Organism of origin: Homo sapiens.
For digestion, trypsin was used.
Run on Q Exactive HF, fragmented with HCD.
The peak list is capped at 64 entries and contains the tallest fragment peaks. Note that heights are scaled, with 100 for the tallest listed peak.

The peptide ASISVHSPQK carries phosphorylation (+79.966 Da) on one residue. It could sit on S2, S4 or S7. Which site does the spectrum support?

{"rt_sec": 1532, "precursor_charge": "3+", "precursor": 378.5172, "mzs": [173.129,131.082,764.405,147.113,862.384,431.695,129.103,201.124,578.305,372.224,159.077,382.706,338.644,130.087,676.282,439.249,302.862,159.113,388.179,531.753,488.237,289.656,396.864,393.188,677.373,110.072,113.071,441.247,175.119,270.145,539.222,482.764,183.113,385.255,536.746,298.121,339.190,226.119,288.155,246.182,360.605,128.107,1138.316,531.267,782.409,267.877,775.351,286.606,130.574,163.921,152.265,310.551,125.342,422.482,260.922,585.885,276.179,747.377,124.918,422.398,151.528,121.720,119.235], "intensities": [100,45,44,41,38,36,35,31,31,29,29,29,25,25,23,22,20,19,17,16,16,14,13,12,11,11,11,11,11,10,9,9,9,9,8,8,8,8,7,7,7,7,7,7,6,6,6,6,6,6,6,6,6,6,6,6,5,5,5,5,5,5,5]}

Compatible with y5 2+ at 338.644, y6 2+ at 388.179 and y5 at 676.282: S7. Not compatible: S4. The site that agrees with b2 at 159.077, y7 2+ at 431.695 and y7 at 862.384 is S7 and not S2. The modified site is S7, giving ASISVHS[Phospho]PQK.

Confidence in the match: 99%
Ions assigned: int SI-CO 173.129 | a2 131.082 | y7-H3PO4 764.405 | y1 147.113 | y7 862.384 | y7 2+ 431.695 | y1-H2O 129.103 | int SI 201.124 | y5-H3PO4 578.305 | y3 372.224 | b2 159.077 | y7-H3PO4 2+ 382.706 | y5 2+ 338.644 | y1-NH3 130.087 | y5 676.282 | y8-H3PO4 2+ 439.249 | y6 2+ 388.179 | y9 2+ 531.753 | y8 2+ 488.237 | y5-H3PO4 2+ 289.656 | y6-H3PO4 677.373 | immonium H 110.072 | y4-H3PO4 441.247 | int SIS-H2O 270.145 | y4 539.222 | y9-H3PO4 2+ 482.764 | int SI-H2O 183.113 | y6-H3PO4 2+ 339.190 | int PQ 226.119 | int SIS 288.155 | y6 775.351